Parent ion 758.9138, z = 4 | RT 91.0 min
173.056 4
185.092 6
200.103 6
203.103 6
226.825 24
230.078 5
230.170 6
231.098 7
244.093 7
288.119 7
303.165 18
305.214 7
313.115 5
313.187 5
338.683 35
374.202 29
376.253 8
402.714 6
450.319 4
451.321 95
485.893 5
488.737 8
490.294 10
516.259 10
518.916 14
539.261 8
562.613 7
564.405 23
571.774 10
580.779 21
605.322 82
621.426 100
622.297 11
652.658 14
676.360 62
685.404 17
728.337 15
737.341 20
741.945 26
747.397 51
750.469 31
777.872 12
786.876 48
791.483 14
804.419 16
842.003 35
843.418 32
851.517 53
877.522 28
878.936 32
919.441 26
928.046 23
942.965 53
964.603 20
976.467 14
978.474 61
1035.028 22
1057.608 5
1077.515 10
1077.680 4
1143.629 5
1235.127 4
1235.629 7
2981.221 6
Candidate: no peptide assigned
Precursor neutral mass: 3031.626 Da

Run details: Peptides were generated by digestion with trypsin. Instrument for these spectra: Orbitrap Fusion Lumos.